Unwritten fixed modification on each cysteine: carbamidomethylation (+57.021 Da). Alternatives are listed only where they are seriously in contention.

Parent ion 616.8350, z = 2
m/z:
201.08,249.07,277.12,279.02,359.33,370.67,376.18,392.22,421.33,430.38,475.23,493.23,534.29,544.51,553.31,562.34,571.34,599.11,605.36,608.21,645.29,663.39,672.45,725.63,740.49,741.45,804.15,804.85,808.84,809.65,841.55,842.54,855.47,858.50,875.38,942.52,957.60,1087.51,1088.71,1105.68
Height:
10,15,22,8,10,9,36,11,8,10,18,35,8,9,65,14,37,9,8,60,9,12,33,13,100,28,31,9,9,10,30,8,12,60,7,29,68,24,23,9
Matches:
1. YDITPGIQGLR (90%)
Chemical formula: C55H89N15O17
Monoisotopic mass: 1231.6561 Da
Share of listed intensity explained: 35%
Bond coverage: 3 of 10
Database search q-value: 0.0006
Order not shown by the fragments: Y1-D2, P5-R11
Assignments: 279.02: b(2)+, 370.67: y(7)++, 392.22: b(3)+, 421.33: y(8)++, 475.23: b(4)-H2O+, 493.23: b(4)+, 562.34: a(5)+, 608.21: precursor-H2O++, 740.49: y(7)+, 741.45: y(7)+ iso1, 841.55: y(8)+, 842.54: y(8)+ iso1

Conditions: Source organism: Chlamydomonas reinhardtii. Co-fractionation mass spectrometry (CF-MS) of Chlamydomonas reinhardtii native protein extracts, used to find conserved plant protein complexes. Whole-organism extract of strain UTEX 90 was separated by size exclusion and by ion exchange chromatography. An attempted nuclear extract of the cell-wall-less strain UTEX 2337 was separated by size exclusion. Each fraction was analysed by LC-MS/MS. Conditions of this sample: run type: fraction series; strain: UTEX 2337 (cell wall-less); material: whole cells; extract: nuclear extract (CelLytic PN kit); method: size exclusion fractionation (BioSep-SEC-s4000), Orbitrap Fusion; fraction: 27. Enzyme used for proteolysis: trypsin. Fragment masses are of low resolution, good to about 0.5 m/z.